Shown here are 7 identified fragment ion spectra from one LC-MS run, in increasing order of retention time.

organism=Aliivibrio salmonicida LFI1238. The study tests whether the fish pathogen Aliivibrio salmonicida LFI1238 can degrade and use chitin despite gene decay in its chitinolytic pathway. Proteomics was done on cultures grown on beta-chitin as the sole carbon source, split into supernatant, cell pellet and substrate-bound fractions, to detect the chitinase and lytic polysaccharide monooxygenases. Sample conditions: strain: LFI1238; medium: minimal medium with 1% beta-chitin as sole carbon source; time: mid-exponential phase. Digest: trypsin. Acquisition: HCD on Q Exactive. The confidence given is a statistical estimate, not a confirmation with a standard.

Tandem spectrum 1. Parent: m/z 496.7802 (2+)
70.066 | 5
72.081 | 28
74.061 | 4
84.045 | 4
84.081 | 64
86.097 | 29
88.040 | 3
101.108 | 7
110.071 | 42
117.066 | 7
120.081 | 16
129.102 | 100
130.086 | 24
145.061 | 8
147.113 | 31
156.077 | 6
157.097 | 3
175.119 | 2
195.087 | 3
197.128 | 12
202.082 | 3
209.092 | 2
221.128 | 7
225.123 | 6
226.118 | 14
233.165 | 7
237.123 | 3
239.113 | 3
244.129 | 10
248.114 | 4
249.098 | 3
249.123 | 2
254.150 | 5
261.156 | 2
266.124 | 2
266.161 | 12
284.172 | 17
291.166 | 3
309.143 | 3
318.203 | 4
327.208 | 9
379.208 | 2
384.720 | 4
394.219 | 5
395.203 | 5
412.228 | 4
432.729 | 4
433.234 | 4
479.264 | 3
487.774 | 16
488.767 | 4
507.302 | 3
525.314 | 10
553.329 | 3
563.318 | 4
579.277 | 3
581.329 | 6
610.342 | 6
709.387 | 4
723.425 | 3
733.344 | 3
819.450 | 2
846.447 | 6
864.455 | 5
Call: (pyro)-QLDKLQHK
Match confidence: 99%
Alternative assignments: n/a
Calculated mass: 991.5451 Da | Matched intensity: 69% | Cleavages seen: 6 of 7 | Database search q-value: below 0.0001 | Observed mass: 991.546 Da | Order not shown by the fragments: Q1-L2
Peak identities: a1 84.05 | imm(K-NH3) 84.08 | imm(L/I) 86.10 | imm(D) 88.04 | imm(K) 101.11 | imm(H) 110.07 | y1-H2O 129.10 | y1-NH3 130.09 | y1 147.11 | a2 197.13 | b2 225.12 | y2-H2O 266.16 | y2 284.17 | b5²⁺ 291.17 | y5²⁺ 327.21 | internal LQH 379.21 | y6²⁺ 384.72 | y3-H2O 394.22 | y3-NH3 395.20 | y3 412.23 | prec-H2O²⁺ 487.77 | y4-H2O 507.30 | y4 525.31 | b5-H2O 563.32 | b5 581.33 | b6 709.39 | b7 846.45

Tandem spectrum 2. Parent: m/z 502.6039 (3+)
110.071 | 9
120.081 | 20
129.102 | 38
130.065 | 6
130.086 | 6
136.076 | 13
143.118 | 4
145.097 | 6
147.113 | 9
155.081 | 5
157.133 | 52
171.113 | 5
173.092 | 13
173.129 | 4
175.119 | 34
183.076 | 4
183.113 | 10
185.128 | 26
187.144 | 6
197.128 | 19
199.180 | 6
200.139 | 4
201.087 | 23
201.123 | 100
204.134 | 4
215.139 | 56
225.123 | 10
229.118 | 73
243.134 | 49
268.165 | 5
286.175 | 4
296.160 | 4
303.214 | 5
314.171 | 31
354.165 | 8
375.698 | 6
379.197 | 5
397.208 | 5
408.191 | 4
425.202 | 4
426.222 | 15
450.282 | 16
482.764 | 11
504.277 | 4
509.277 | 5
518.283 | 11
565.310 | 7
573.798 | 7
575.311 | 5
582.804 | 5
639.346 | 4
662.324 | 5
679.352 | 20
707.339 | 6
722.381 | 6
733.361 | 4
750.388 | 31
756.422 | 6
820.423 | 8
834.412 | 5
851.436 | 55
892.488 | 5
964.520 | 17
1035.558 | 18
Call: VELEALTANDFKR
Match confidence: 99%
Alternative assignments: n/a
Calculated mass: 1504.7886 Da | Matched intensity: 81% | Cleavages seen: 11 of 12 | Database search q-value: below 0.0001 | Observed mass: 1504.790 Da | Order not shown by the fragments: V1-E2
Peak identities: imm(F) 120.08 | internal TA-CO 145.10 | internal TA-H2O 155.08 | internal AL-CO 157.13 | internal TA 173.09 | y1 175.12 | internal EA-H2O 183.08 | internal AL 185.13 | internal LT-CO 187.14 | internal LT-H2O 197.13 | internal EA 201.09 | a2 201.12 | internal LT 215.14 | internal EL-H2O 225.12 | b2 229.12 | internal EL 243.13 | internal ALT-H2O 268.17 | internal ALT 286.18 | internal LEA-H2O 296.16 | y2 303.21 | internal LEA 314.17 | y6²⁺ 375.70 | y7²⁺ 426.22 | y3 450.28 | y8²⁺ 482.76 | y9-H2O²⁺ 509.28 | y9²⁺ 518.28 | y4 565.31 | y10-H2O²⁺ 573.80 | y10²⁺ 582.80 | y11²⁺ 639.35 | y5-NH3 662.32 | y5 679.35 | y6-NH3 733.36 | y6 750.39 | y7-NH3 834.41 | y7 851.44 | y8 964.52 | y9 1035.56

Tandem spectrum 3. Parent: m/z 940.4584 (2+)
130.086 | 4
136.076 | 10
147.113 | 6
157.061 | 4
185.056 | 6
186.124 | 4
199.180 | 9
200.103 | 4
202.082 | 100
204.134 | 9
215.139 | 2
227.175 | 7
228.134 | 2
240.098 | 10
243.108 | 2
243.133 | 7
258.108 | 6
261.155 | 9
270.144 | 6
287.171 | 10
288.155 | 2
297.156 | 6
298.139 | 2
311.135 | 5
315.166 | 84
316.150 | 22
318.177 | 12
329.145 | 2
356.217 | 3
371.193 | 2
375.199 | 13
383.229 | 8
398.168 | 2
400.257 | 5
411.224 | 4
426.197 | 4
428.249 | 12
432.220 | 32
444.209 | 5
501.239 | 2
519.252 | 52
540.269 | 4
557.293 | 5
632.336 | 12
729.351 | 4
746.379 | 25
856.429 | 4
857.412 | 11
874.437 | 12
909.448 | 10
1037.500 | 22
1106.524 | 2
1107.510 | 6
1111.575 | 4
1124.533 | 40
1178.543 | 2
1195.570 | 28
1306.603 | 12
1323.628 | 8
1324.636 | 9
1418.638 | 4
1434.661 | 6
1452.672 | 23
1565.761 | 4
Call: SNLIEQASYQNLSGGGGGK
Match confidence: 99%
Alternative assignments: n/a
Calculated mass: 1878.9072 Da | Matched intensity: 90% | Cleavages seen: 17 of 18 | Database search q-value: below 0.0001 | Observed mass: 1878.902 Da | Order not shown by the fragments: S1-N2
Peak identities: y1-NH3 130.09 | imm(Y) 136.08 | y1 147.11 | b2-NH3 185.06 | y2-H2O 186.12 | internal LI-CO 199.18 | internal QA 200.10 | b2 202.08 | y2 204.13 | internal IE-CO 215.14 | internal LI 227.18 | internal NL 228.13 | internal EQ-H2O 240.10 | internal QN 243.11 | internal IE 243.13 | internal EQ 258.11 | y3 261.16 | a3 287.17 | b3-H2O 297.16 | b3-NH3 298.14 | internal EQA-H2O 311.14 | b3 315.17 | y4 318.18 | internal EQA 329.15 | internal LIE 356.22 | internal IEQ 371.19 | y5 375.20 | a4 400.26 | b4-NH3 411.22 | b4 428.25 | y6 432.22 | y7-H2O 501.24 | y7 519.25 | b5-NH3 540.27 | b5 557.29 | y8 632.34 | y9-NH3 729.35 | y9 746.38 | y10-H2O 856.43 | y10-NH3 857.41 | y10 874.44 | y11 1037.50 | y12-H2O 1106.52 | y12-NH3 1107.51 | y12 1124.53 | y13-NH3 1178.54 | y13 1195.57 | y14-NH3 1306.60 | y14 1323.63 | y14+i 1324.64 | y15-H2O 1434.66 | y15 1452.67 | y16 1565.76

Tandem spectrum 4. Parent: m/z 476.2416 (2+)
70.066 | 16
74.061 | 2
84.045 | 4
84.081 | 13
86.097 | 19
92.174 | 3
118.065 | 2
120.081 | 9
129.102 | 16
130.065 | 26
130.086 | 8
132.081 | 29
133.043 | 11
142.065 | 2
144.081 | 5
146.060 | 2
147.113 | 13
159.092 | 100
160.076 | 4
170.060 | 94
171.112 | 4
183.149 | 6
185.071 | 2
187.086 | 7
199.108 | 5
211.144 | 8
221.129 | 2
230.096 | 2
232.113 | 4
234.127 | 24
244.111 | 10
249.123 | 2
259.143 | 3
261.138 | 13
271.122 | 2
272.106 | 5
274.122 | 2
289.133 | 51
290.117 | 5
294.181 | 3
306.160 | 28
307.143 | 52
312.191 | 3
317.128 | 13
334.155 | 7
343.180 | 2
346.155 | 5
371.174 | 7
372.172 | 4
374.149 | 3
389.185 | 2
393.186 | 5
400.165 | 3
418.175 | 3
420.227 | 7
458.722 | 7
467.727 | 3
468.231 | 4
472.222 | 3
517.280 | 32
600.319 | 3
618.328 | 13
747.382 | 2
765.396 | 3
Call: WFTPLC(cam)K
Match confidence: 99%
Alternative assignments: n/a
Calculated mass: 950.4684 Da | Matched intensity: 61% | Cleavages seen: 6 of 6 | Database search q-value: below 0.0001 | Observed mass: 950.469 Da | Order not shown by the fragments: none
Peak identities: imm(P) 70.07 | imm(T) 74.06 | imm(K-NH3) 84.08 | imm(L/I) 86.10 | imm(F) 120.08 | y1-H2O 129.10 | y1-NH3 130.09 | imm(C(cam)) 133.04 | y1 147.11 | imm(W) 159.09 | internal TP-CO 171.11 | internal PL-CO 183.15 | internal TP 199.11 | internal PL 211.14 | internal FT-CO 221.13 | internal FT 249.12 | y4²⁺ 259.14 | internal LC(cam) 274.12 | y2-H2O 289.13 | y2-NH3 290.12 | internal TPL-H2O 294.18 | a2 306.16 | y2 307.14 | internal TPL 312.19 | b2 334.16 | internal PLC(cam) 371.17 | y3 420.23 | prec-NH3²⁺ 467.73 | internal TPLC(cam) 472.22 | y4 517.28 | y5-H2O 600.32 | y5 618.33 | y6-H2O 747.38 | y6 765.40

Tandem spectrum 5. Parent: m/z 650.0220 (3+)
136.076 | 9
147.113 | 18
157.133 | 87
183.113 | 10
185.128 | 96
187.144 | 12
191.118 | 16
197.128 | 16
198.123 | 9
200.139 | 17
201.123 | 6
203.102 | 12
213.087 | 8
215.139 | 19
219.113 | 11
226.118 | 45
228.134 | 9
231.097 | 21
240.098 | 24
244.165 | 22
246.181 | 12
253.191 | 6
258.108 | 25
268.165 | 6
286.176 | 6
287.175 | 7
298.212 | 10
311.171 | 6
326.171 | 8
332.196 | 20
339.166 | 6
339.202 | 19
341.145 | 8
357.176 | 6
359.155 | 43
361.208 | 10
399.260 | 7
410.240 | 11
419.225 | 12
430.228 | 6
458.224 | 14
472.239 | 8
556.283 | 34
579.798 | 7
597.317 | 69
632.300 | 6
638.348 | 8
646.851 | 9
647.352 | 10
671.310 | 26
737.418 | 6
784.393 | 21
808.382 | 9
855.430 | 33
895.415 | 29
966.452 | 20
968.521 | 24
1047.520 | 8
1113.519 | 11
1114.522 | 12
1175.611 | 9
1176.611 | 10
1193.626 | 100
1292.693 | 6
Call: LALTEQVPQLAIDHSNAK
Match confidence: 99%
Alternative assignments: n/a
Calculated mass: 1947.0425 Da | Matched intensity: 81% | Cleavages seen: 13 of 17 | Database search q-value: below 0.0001 | Observed mass: 1947.044 Da | Order not shown by the fragments: L1-A2, E5-Q6, P8-Q9, N16-A17
Peak identities: y1 147.11 | a2 157.13 | b2 185.13 | internal LT-CO 187.14 | internal VP 197.13 | internal PQ-CO 198.12 | y2-H2O 200.14 | y2-NH3 201.12 | internal TE-CO 203.10 | internal TE-H2O 213.09 | internal LT 215.14 | internal PQ 226.12 | internal QV 228.13 | internal TE 231.10 | internal EQ-H2O 240.10 | internal EQ 258.11 | internal ALT-H2O 268.17 | internal ALT 286.18 | b3 298.21 | y3 332.20 | internal EQV-H2O 339.17 | internal PQL 339.20 | internal TEQ-H2O 341.15 | internal EQV 357.18 | internal TEQ 359.16 | b4 399.26 | internal PQLA 410.24 | y4 419.23 | internal TEQV 458.22 | internal LTEQ 472.24 | y5 556.28 | y11²⁺ 597.32 | b6-H2O 638.35 | y12²⁺ 646.85 | y12²⁺+i 647.35 | y6 671.31 | b7-H2O 737.42 | y7 784.39 | y8 855.43 | y9 968.52 | y11-H2O 1175.61 | y11-H2O+i 1176.61 | y11 1193.63 | y12 1292.69
Probably mixed in: ALFASGNFEDVK, charge 2, m/z 649.33; its peaks: y2 246.18 | y3 361.21 | y7 808.38 | y8 895.42 | y9 966.45 | y10 1113.52

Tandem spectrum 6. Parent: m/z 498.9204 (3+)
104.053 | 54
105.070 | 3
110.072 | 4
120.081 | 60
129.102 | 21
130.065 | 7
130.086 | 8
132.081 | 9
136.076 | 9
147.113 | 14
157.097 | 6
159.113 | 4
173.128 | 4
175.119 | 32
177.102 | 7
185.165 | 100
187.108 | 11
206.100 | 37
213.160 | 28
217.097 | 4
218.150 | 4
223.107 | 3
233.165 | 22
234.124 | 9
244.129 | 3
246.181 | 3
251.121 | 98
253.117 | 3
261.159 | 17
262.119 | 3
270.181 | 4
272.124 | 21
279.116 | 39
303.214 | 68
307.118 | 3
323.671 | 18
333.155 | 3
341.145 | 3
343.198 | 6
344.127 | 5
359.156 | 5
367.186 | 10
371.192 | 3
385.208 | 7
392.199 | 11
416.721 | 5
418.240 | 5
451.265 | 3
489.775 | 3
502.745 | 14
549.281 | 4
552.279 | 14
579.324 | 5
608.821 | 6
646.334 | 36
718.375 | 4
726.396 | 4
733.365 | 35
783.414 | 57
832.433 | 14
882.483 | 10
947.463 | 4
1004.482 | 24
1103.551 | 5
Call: MFLVGDVSPMDKR
Match confidence: 99%
Alternative assignments: n/a
Calculated mass: 1493.7371 Da | Matched intensity: 65% | Cleavages seen: 11 of 12 | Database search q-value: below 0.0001 | Observed mass: 1493.739 Da | Order not shown by the fragments: M1-F2
Peak identities: imm(M) 104.05 | imm(F) 120.08 | internal VG-CO 129.10 | internal VG 157.10 | internal VS-CO 159.11 | y1 175.12 | internal VS 187.11 | internal FL-CO 233.17 | internal DK 244.13 | a2 251.12 | internal FL 261.16 | internal VGD 272.12 | b2 279.12 | y2 303.21 | y5²⁺ 323.67 | internal PMD 344.13 | internal GDVS 359.16 | y6²⁺ 367.19 | internal VGDV 371.19 | internal LVGD 385.21 | b3 392.20 | y7²⁺ 416.72 | y3 418.24 | y9²⁺ 502.75 | y4 549.28 | y10²⁺ 552.28 | y11²⁺ 608.82 | y5 646.33 | y6 733.37 | y7 832.43 | y8 947.46 | y9 1004.48 | y10 1103.55
Probably mixed in: IVGFQYLR, charge 2, m/z 498.29; its peaks: b2 213.16 | b3 270.18 | y3 451.27 | y4 579.32 | y5 726.40 | y6 783.41 | y7 882.48

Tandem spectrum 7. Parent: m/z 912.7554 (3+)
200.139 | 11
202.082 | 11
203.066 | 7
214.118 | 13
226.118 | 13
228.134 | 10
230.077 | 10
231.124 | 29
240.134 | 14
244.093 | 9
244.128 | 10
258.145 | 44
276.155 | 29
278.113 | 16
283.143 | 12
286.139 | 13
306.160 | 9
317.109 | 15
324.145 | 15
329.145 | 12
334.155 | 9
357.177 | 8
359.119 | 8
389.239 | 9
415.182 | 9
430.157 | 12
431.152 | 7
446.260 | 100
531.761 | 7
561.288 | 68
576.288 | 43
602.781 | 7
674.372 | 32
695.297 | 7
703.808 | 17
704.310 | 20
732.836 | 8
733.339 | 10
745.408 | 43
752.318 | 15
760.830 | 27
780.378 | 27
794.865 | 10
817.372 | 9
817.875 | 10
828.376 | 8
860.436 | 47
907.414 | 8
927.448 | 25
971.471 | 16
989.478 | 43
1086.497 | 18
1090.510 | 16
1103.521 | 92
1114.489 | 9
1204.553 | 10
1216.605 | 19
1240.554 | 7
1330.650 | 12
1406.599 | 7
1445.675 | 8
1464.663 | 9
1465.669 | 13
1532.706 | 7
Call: VNDKHWFYNSDNLNEDAIDGLEK
Match confidence: 99%
Alternative assignments: n/a
Calculated mass: 2735.2463 Da | Matched intensity: 87% | Cleavages seen: 18 of 22 | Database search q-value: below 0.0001 | Observed mass: 2735.244 Da | Order not shown by the fragments: V1-N2, K4-W6, E22-K23
Peak identities: internal NL-CO 200.14 | internal NS 202.08 | internal SD 203.07 | b2 214.12 | internal NL 228.13 | internal ND 230.08 | internal NE 244.09 | internal DK 244.13 | y2-H2O 258.15 | y2 276.16 | internal YN 278.11 | internal IDG 286.14 | internal WF-CO 306.16 | internal NSD 317.11 | internal HW 324.15 | b3 329.15 | internal WF 334.16 | internal LNE 357.18 | internal NED 359.12 | y3 389.24 | internal DAID 415.18 | internal NEDA 430.16 | internal NSDN 431.15 | y4 446.26 | y5 561.29 | b5-H2O 576.29 | b9²⁺ 602.78 | y6 674.37 | b11-NH3²⁺ 695.30 | b11²⁺ 703.81 | b11²⁺+i 704.31 | y7 745.41 | b12-NH3²⁺ 752.32 | b12²⁺ 760.83 | b6 780.38 | b13²⁺ 817.37 | b13²⁺+i 817.88 | y8 860.44 | b7 927.45 | y9-H2O 971.47 | y9 989.48 | y10-NH3 1086.50 | b8 1090.51 | y10 1103.52 | b9 1204.55 | y11 1216.61 | y12 1330.65 | b11 1406.60 | y13 1445.68 | y14 1532.71